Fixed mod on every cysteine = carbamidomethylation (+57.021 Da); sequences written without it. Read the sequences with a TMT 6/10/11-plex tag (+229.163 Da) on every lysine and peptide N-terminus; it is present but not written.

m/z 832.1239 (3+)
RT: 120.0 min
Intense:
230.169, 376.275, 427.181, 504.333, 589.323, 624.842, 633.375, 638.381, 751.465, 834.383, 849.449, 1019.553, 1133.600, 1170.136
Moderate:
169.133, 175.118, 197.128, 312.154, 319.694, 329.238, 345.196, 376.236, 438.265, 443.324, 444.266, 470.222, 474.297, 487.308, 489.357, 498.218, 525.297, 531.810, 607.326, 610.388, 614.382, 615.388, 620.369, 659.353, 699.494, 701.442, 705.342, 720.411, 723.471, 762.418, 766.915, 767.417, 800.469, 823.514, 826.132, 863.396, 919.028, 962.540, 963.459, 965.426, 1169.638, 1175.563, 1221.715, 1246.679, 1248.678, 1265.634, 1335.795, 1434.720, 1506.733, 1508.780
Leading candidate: AHSLLPVDDAINGLSEEQK 99%
PTMs: only the fixed ones
Formula: C103[13C]8H182N26[15N]2O36
Calculated mass: 2493.3481 Da
Precursor error: +0.7 ppm
Share of listed intensity explained: 68%
Backbone bonds with an ion: 16 of 18
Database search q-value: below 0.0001
Protein: Isovaleryl-CoA dehydrogenase, mitochondrial (IVD, A0ABI7Y7Z3)
Location: 35-53
Taxon: Felis catus
Residues whose order the peaks leave open: A1-H2, P6-V7
Assignments:
751.465 b(5)
230.169 tag ion
849.449 y(5)
638.381 b(4)
589.323 b(9)++
376.275 y(1)
624.842 b(10)++
504.333 y(2)
427.181 internal PVDD
1019.553 y(7)
1133.600 y(8)
633.375 y(3)
525.297 b(3)
762.418 y(4)
498.218 internal PVDDA
376.236 b(5)++
723.471 a(5)
169.133 internal PV-CO
319.694 b(4)++
1248.678 b(10)
487.308 y(2)-NH3
767.417 b(13)++ 13C
531.810 b(8)++
962.540 y(6)
474.297 b(7)++
620.369 b(4)-H2O
438.265 b(2)
1246.679 y(9)
312.154 internal PVD
197.128 internal PV
610.388 a(4)
766.915 b(13)++

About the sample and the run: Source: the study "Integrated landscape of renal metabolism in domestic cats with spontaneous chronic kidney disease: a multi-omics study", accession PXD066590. Taxon: Felis catus. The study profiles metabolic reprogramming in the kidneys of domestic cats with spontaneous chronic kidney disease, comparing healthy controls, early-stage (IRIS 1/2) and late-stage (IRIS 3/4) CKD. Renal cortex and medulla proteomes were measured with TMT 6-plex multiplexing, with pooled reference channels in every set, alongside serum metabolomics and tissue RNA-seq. Recorded for this sample: material: kidney cortex. Protease used: trypsin. Which instrument? Orbitrap Fusion Lumos.